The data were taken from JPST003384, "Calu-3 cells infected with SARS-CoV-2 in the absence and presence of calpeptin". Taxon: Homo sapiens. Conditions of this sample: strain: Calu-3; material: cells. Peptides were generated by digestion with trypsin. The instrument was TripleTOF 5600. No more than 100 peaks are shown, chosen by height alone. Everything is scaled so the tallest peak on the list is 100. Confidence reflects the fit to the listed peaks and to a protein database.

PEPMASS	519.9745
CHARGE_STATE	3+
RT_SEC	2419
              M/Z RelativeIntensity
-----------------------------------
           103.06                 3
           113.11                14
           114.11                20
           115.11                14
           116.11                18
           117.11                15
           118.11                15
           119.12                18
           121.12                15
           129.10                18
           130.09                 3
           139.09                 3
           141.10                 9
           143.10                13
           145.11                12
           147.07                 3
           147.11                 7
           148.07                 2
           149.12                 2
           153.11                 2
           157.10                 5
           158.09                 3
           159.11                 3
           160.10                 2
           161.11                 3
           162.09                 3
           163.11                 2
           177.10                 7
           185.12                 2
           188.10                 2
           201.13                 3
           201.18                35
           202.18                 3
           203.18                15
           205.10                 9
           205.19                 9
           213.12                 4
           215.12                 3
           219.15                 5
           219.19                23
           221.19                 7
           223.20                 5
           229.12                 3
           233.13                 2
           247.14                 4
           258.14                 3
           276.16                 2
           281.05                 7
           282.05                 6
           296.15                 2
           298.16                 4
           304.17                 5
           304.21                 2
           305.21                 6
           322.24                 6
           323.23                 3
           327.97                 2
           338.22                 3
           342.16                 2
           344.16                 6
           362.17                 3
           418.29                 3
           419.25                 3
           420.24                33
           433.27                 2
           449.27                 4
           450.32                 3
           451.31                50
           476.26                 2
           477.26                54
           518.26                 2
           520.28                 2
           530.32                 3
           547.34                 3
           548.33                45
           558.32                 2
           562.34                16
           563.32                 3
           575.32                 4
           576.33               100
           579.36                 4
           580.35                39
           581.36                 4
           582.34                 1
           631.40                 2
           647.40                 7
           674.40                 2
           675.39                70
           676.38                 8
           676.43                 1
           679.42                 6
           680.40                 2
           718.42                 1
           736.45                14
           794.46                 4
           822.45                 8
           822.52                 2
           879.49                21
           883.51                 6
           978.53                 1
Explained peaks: tag reporter 113.11; tag reporter 114.11; tag reporter 115.11; tag reporter 116.11; tag reporter 117.11; tag reporter 118.11; tag reporter 119.12; tag reporter 121.12; internal GV-CO 129.10; internal GV 157.10; internal VF-CO 219.15; internal VE 229.12; internal VF 247.14; cleaved tag 305.21; b1 420.24; a2 449.27; y1 451.31; b2 477.26; a3 548.33; b3-H2O 558.32; y2-H2O 562.34; y2-NH3 563.32; b3 576.33; y2 580.35; a4 647.40; b4 675.39; y3 679.42; y4 736.45; b5 822.45; b6 879.49; y5 883.51
Shortlist:
#1 [iTRAQ8plex]-DGVVFGVEK[iTRAQ8plex] 99%
Formula: C57[13C]14H116N16[15N]2O20; Precursor error: -0.4 ppm; Bonds covered: 8 of 8; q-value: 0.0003; Protein match: Proteasome subunit alpha type-3 (PSMA3, P25788); Location: 44-52